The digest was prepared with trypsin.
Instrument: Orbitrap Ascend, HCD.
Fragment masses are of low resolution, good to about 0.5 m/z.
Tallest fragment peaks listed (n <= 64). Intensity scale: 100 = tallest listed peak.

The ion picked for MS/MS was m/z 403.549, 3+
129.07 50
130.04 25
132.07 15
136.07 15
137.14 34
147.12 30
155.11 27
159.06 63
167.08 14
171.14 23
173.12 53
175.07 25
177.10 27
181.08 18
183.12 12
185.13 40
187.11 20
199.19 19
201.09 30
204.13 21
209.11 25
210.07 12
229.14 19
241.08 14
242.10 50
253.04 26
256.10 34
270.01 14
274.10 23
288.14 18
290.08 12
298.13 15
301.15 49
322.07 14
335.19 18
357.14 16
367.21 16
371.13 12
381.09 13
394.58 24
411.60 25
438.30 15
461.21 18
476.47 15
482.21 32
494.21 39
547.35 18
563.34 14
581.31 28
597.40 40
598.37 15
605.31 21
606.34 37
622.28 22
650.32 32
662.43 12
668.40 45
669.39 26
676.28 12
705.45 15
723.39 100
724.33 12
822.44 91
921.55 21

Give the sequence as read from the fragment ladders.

The precursor's neutral mass is 1207.625 Da, given m/z 403.549 and charge 3+.

y ions in order from the C-terminus, measured from water plus a proton (19.018):
y ion 155.11: +136.09 = unidentified residues
y ion 242.10: +86.99 = S
y ion 357.14: +115.04 = D
y ion 494.21: +137.07 = H
y ion 622.28: +128.07 = K/Q
y ion 723.39: +101.11 = T
y ion 822.44: +99.05 = V
y ion 921.55: +99.11 = V
From the final y ion to the whole peptide (MH+): 287.08 = a mass that would fit M + R, or T + W

b ions in order from the N-terminus, measured from a proton (1.007):
b2 201.09: +200.08 = a mass that would fit A + E, or L/I + S, or T + V
b3 288.14: +87.05 = S

The steps fix {200.08}SVVT(K/Q)HDS{136.09}, where a mass stands for residues that they leave open.

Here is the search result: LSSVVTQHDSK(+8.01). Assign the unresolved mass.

Gap 200.08 -> LS (200.116)
Gap 136.09 -> K(+8.01) (136.109)
Whole peptide: calculated 1207.629 Da, measured 1207.625.

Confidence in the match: 99%
Labelled peaks: 137.14 = y1-H2O, 155.11 = y1, 173.12 = a2, 183.12 = b2-H2O, 201.09 = b2, 242.10 = y2, 288.14 = b3, 357.14 = y3, 411.60 = y7^2, 461.21 = y8^2, 494.21 = y4, 622.28 = y5, 723.39 = y6, 724.33 = y6+i, 822.44 = y7, 921.55 = y8